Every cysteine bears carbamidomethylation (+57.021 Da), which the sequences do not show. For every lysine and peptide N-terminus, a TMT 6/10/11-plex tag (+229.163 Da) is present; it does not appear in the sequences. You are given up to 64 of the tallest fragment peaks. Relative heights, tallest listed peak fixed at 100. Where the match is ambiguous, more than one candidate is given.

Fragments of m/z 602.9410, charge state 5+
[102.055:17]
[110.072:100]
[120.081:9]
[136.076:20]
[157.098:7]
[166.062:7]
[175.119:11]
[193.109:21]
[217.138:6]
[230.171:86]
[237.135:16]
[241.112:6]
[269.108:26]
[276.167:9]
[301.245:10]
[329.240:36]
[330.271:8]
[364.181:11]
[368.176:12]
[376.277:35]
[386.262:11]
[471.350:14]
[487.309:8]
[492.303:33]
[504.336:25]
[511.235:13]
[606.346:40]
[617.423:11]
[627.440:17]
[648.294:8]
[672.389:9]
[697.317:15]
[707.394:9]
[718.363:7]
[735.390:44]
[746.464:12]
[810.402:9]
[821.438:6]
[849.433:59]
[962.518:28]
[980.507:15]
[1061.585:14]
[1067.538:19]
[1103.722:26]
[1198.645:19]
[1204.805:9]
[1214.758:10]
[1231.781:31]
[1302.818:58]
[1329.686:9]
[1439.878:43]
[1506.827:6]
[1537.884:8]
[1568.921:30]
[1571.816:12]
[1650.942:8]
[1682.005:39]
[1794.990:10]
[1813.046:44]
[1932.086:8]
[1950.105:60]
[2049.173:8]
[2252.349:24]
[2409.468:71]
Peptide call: VYNENLVHMIEHAQKELQK
Assignment confidence: 99%
PTMs: only the fixed ones; Intensity explained: 76%; Bonds covered: 18 of 18; Protein: Pre-mRNA-splicing factor SPF27 (BCAS2, O75934); Protein positions: 137-155; Observed mass: 3009.669 Da; Order taken from the database: none
Labelled peaks: 102.055 -> E immonium, 110.072 -> H immonium, 136.076 -> Y immonium, 230.171 -> cleaved tag, 237.135 -> int VH, 241.112 -> int HM-28, 269.108 -> int HM, 301.245 -> a1, 329.240 -> b1, 368.176 -> int VHM, 376.277 -> y1, 487.309 -> y2-17, 492.303 -> b2, 504.336 -> y2, 511.235 -> int HMIE, 606.346 -> b3, 617.423 -> y3, 707.394 -> a4, 718.363 -> b4-17, 735.390 -> b4, 746.464 -> y4, 821.438 -> a5, 849.433 -> b5, 962.518 -> b6, 1061.585 -> b7, 1103.722 -> y5, 1198.645 -> b8, 1214.758 -> y6-17, 1231.781 -> y6, 1302.818 -> y7, 1329.686 -> b9, 1439.878 -> y8, 1568.921 -> y9, 1571.816 -> b11, 1682.005 -> y10, 1813.046 -> y11, 1932.086 -> y12-18, 1950.105 -> y12, 2049.173 -> y13

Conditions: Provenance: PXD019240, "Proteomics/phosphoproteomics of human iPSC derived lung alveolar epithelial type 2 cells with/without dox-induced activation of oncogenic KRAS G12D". Sample from Homo sapiens. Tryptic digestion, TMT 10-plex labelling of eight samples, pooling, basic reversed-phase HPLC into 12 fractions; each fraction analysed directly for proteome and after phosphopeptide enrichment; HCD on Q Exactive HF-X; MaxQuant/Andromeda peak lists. The sample: strain: iPSC line with NKX2-1 GFP and SFTPC tdTomato reporters; material: iPSC-derived alveolar epithelial type 2 cells; genotype: doxycycline-inducible KRAS G12D in AAVS1; extract: whole proteome; tmt mix: doxycycline vs vehicle. Enzyme used for proteolysis: trypsin. The peptides were measured on Q Exactive HF-X. Multiply charged fragments may be listed at their singly charged m/z, since the data were charge-deconvoluted.